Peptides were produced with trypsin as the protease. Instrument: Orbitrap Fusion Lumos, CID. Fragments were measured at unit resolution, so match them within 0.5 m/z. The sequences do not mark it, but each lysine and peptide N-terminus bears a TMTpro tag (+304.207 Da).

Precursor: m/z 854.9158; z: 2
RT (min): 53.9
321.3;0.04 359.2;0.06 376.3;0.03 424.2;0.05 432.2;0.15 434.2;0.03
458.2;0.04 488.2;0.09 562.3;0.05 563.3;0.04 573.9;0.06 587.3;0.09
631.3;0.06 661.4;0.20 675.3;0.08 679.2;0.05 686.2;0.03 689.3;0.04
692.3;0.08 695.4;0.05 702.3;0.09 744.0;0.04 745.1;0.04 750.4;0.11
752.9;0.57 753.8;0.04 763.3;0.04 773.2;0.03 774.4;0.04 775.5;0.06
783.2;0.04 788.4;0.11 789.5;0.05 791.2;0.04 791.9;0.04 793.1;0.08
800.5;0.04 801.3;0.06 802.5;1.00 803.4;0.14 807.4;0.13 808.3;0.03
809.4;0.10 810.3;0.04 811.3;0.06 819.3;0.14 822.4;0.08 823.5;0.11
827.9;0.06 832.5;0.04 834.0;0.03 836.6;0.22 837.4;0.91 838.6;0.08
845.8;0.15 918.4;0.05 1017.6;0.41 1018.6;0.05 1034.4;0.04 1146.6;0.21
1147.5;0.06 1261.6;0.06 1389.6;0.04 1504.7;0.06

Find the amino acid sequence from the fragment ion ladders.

The precursor at m/z 854.9158 with charge 2+ has a neutral mass of 1707.817 Da.

Reading from the C-terminal end, the y series starts at water plus a proton (19.018):
y ion 563.3: +544.3 = a gap, not read here
y ion 692.3: +129.0 = E
y ion 1034.4: +342.1 = a gap that could be R + W
MH+ minus the last y ion: 674.4 = a gap, not read here

The b-ion series, read from the N-terminus, with a start of 1.007 (one proton):
b1 434.2: +433.2 = E with the terminal +304.21
b2 562.3: +128.1 = Q
b3 675.3: +113.0 = L/I
b4 803.4: +128.1 = Q
b5 918.4: +115.0 = D
b6 1017.6: +99.2 = V
b7 1146.6: +129.0 = E
b8 1261.6: +115.0 = D
b9 1389.6: +128.0 = Q
b10 1504.7: +115.1 = D
Going from the last b ion to the whole peptide (MH+ minus water): 186.1 = a gap that could be W, or A + D, or E + G, or S + V

Reading, N- to C-terminus: EQLQDVEDQD[186.1 Da] (unresolved stretches are given as masses). L = Leu or Ile.

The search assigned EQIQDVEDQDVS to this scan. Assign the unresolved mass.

Gap 186.1 -> VS (186.100)
The whole peptide comes to 1707.812 Da, against 1707.817 measured.

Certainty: 0.99
Assignments:
m/z 563.3: y5
m/z 692.3: y6 +E
m/z 1034.4: y9 +QDV
m/z 434.2: b1 +E
m/z 562.3: b2 +Q
m/z 675.3: b3 +I
m/z 803.4: b4 +Q
m/z 918.4: b5 +D
m/z 1017.6: b6 +V
m/z 1146.6: b7 +E
m/z 1261.6: b8 +D
m/z 1389.6: b9 +Q
m/z 1504.7: b10 +D
m/z 775.5: a4
m/z 845.8: precursor-H2O++
m/z 1018.6: b6 13C